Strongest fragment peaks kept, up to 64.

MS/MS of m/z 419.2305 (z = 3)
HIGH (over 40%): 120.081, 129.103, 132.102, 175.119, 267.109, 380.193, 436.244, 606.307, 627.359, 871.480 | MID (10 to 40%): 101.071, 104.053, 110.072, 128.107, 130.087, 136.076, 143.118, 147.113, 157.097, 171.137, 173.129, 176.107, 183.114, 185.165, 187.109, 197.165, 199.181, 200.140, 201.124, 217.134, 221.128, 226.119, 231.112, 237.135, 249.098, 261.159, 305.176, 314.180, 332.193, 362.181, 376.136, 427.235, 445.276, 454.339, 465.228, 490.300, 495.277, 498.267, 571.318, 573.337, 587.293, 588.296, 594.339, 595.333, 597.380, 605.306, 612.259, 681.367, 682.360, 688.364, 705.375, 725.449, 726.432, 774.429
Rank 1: VGDIPFHTLTR
Certainty: very strong
Alternative assignments: none close
Chemical formula: C57H90N16O16 | Calculated monoisotopic mass: 1254.6721 Da | Explained intensity: 34% | Organism: Vibrio cholerae | Residues whose order the peaks leave open: V1-G2, D3-I4, T8-T10
Fragment ions: 175.119 (y1) | 490.300 (y4) | 627.359 (y5) | 314.180 (y5++) | 774.429 (y6) | 871.480 (y7) | 436.244 (y7++) | 157.097 (b2) | 305.176 (y5-H2O++) | 427.235 (y7-H2O++) | 129.103 (a2) | 110.072 (H immonium) | 120.081 (F immonium)
Probably co-isolated: KVLLIDGALNAK (3+), giving 147.113 (y1) | 332.193 (y3) | 445.276 (y4) | 454.339 (b4) | 573.337 (y6) | 688.364 (y7)

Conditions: Organism: Vibrio cholerae O1 biovar El Tor str. N16961. Cells lysed by French Press, membranes pelleted by ultracentrifugation, SDS-PAGE gel cut into 10 bands, in-gel trypsin digestion, nanoLC-MS/MS on Orbitrap Fusion Lumos, data-dependent acquisition. Conditions of this sample: strain: N16961; material: membrane fraction; fraction: gel band 10. Protein digestion was performed with trypsin. Data were collected on Orbitrap Fusion Lumos.